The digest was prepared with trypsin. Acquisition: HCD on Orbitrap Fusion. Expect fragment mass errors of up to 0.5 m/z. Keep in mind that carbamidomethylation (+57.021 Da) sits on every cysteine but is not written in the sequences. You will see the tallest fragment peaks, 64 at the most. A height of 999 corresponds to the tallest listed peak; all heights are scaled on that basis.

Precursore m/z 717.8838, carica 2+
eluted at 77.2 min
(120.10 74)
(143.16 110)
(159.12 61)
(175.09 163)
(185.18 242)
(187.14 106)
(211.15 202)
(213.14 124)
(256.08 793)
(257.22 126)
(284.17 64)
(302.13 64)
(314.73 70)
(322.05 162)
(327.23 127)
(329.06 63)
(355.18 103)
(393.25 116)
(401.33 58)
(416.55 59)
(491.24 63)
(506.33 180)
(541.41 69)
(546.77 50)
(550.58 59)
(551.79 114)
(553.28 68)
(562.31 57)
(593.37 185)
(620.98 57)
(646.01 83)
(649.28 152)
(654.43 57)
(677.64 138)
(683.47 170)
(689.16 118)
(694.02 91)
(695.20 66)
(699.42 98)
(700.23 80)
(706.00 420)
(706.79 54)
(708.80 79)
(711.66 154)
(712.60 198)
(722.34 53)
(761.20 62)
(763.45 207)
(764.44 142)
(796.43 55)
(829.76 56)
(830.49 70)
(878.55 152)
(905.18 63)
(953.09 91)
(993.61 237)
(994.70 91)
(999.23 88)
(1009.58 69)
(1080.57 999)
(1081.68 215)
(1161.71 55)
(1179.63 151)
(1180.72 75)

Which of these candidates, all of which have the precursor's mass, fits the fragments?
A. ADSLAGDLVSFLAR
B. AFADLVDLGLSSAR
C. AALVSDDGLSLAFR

Candidate C, AALVSDDGLSLAFR.

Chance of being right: 0.99
Fragment assignments: 1080.57 is y10 | 256.08 is b3 | 993.61 is y9 | 1081.68 is y10 13C | 763.45 is y7 | 593.37 is y5 | 506.33 is y4 | 175.09 is y1 | 878.55 is y8 | 1179.63 is y11 | 327.23 is a4 | 393.25 is y3 | 143.16 is b2 | 355.18 is b4 | 994.70 is y9 13C | 708.80 is precursor-H2O++ | 1180.72 is y11 13C | 120.10 is imm(F) | 654.43 is b7-H2O | 1161.71 is y11-H2O